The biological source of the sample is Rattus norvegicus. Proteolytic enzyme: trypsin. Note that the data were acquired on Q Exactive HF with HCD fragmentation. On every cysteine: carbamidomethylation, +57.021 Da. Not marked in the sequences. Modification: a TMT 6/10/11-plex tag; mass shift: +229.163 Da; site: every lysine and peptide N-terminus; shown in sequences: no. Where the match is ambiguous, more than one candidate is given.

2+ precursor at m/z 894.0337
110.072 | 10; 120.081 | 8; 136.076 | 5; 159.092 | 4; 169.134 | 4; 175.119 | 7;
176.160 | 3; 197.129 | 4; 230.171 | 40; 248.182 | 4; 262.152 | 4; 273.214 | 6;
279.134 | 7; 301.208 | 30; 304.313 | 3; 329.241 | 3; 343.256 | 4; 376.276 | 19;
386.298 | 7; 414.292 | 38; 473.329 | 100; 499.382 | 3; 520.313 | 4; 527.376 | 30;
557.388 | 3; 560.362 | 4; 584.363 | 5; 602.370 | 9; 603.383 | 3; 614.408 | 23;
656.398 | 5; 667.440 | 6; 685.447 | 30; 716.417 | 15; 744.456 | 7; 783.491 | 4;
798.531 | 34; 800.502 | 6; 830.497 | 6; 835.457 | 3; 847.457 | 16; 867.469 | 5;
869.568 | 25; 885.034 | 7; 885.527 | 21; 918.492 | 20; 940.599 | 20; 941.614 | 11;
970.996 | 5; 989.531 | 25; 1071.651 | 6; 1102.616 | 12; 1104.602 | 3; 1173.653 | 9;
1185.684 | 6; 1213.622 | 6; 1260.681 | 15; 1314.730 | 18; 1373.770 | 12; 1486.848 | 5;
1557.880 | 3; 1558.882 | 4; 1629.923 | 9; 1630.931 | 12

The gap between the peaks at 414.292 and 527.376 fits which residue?
Observed difference: 113.084. Matching residue: leucine or isoleucine (L/I). Residue mass: 113.084.

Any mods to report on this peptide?
None to report.

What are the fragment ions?
- y1 +K, 376.276
- y2 +P, 473.329
- y3 +E, 602.370
- y4 +N, 716.417
- y5 +M, 847.457
- y6 +A, 918.492
- y7 +A, 989.531
- y8 +I, 1102.616
- y9 +A, 1173.653
- y10 +S, 1260.681
- y11 +L, 1373.770
- y12 +I, 1486.848
- b1 +A, 301.208
- b2 +I, 414.292
- b3 +L, 527.376
- b4 +S, 614.408
- b5 +A, 685.447
- b6 +I, 798.531
- b7 +A, 869.568
- b8 +A, 940.599
- b9 +M, 1071.651
- b10 +N, 1185.684
- b11 +E, 1314.730
- y3-H2O, 584.363
- b5-H2O, 667.440
- a1, 273.214
- a2, 386.298
- a3, 499.382
- intact tag, 230.171

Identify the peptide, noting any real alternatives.
AILSAIAAMNEPK - near certain

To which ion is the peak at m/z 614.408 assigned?
mz=614.408; ion=b4; description=the first 4 residues (AILS), charge 1+

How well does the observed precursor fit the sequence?
That is an error of +5.6 ppm, since the calculated m/z is 894.0287.

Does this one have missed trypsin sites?
No missed sites.